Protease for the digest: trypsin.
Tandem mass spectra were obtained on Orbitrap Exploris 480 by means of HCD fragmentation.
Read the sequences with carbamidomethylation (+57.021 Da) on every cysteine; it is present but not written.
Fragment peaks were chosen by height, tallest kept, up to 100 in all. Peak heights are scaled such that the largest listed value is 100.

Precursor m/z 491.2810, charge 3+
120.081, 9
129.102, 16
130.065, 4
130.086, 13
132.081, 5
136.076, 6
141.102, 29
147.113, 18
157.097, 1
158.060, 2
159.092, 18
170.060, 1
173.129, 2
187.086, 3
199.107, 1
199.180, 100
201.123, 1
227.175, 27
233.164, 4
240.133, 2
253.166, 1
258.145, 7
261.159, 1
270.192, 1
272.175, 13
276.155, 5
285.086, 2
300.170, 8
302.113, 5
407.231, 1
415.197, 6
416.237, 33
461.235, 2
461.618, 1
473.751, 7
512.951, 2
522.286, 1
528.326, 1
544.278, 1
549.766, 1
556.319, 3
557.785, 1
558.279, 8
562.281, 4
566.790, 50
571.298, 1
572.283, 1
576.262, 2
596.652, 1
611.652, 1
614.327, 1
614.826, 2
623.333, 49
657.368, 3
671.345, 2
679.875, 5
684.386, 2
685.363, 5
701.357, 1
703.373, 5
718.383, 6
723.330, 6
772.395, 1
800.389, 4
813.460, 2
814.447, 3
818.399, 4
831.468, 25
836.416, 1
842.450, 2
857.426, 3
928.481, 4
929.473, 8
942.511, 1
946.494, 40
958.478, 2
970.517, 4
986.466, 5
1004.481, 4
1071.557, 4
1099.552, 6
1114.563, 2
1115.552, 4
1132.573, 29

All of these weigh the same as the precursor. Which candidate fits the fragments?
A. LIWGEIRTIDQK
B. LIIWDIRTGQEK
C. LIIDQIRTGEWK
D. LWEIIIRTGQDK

B, sequence LIIWDIRTGQEK. Count of matched b and y ions: 4 for A, 14 for B, 6 for C and 3 for D.

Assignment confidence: 99%
Ion assignments: y1-H2O = 129.102; y1-NH3 = 130.086; y1 = 147.113; imm W = 159.092; a2 = 199.180; b2 = 227.175; y2-H2O = 258.145; int(IR) = 270.192; int(IW-CO) = 272.175; y2 = 276.155; int(IW) = 300.170; int(WD) = 302.113; y7-H2O++ = 407.231; int(IWD) = 415.197; y7++ = 416.237; y4 = 461.235; y8++ = 473.751; y9-H2O++ = 557.785; y9-NH3++ = 558.279; y5 = 562.281; y9++ = 566.790; int(WDIR) = 571.298; y10-H2O++ = 614.327; y10++ = 623.333; y11++ = 679.875; y6-NH3 = 701.357; y6 = 718.383; y7-H2O = 813.460; y7-NH3 = 814.447; y7 = 831.468; y8-H2O = 928.481; y8-NH3 = 929.473; y8 = 946.494; y9-H2O = 1114.563; y9-NH3 = 1115.552; y9 = 1132.573